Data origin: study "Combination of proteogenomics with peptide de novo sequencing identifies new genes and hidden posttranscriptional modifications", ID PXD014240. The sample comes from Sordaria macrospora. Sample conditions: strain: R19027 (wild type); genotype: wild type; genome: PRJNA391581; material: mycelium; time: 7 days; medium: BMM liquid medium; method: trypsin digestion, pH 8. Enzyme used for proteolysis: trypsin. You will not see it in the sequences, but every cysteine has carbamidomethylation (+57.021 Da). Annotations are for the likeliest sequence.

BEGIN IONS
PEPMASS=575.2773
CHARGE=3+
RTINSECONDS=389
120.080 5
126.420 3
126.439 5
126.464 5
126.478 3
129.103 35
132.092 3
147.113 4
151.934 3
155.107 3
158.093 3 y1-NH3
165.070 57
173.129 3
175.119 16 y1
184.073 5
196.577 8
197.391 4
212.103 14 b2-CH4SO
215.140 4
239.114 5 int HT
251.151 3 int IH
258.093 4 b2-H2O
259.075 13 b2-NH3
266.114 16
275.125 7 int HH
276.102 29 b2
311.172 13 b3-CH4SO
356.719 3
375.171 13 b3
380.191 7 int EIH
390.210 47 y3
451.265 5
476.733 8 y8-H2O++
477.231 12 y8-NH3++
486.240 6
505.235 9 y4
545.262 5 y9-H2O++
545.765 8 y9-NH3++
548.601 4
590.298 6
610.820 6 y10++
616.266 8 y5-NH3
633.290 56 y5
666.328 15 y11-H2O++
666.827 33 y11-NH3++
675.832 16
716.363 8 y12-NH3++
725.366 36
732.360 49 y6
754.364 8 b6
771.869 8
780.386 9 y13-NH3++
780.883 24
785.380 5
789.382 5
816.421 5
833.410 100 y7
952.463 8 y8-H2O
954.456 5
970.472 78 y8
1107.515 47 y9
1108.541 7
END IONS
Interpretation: M[+15.9949]QVEIHHTVQDTNR
Assignment confidence: 99%
Elemental formula: C70H114N24O25S
Monoisotopic mass: 1722.8108 Da
Mass error: -0.4 ppm
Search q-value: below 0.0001
Measured neutral mass: 1722.810 Da
Residues whose order the peaks leave open: M1-Q2, T12-N13